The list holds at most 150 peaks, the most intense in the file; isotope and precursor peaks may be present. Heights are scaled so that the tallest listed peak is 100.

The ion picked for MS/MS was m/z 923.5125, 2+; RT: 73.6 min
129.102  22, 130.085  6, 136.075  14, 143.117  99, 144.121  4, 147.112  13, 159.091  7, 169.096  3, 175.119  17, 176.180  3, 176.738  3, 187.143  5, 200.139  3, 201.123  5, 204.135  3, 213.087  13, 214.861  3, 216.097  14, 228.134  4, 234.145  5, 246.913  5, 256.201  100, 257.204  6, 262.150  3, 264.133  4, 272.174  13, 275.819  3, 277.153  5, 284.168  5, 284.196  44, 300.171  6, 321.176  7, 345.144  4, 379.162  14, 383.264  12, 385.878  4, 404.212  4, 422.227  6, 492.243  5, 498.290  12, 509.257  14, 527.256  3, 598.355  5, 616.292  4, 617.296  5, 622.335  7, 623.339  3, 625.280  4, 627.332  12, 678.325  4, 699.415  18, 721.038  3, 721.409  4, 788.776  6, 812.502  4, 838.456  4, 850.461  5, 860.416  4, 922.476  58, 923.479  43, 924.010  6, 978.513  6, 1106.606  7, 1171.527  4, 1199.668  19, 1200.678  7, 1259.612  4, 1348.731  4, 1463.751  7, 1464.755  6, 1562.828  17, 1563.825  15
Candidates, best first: {"(cam)-IIVDELKQEVISTSSK": "high, 90%"}
Theoretical neutral mass: 1845.0095 Da
Matched intensity: 56%
From protein: Small ribosomal subunit protein RACK1 (RACK1, P63244)
Measured neutral mass: 1845.010 Da
Stretches of unproven order: none
Annotated peaks:
ion	m/z
a2	256.201
a1	143.117
b2	284.196
y1-H2O	129.102
y14	1562.828
y14 iso1	1563.825
y5	509.257
y1	147.112
b3	383.264
b4	498.290
b5	627.332
y6	622.335
y3	321.176
y10	1106.606
y13	1463.751
y1-NH3	130.085
y13 iso1	1464.755
a2 iso1	257.204
y9	978.513
y4	422.227
y8	850.461
y2	234.145
int(IS)	201.123
y15 2+	838.456
y12	1348.731
a1 iso1	144.121
y4-H2O	404.212
y7	721.409
y6 iso1	623.339

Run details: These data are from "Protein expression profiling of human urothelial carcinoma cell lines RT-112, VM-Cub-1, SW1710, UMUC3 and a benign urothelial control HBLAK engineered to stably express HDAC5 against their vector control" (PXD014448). organism=Homo sapiens. Recorded for this sample: strain: RT-112; material: cultured cells; genotype: HDAC5 overexpression (lentiviral); health: urothelial carcinoma; medium: DMEM GlutaMAX with 10% fetal calf serum. The proteins were cleaved with trypsin. Recorded with HCD fragmentation (instrument: Q Exactive).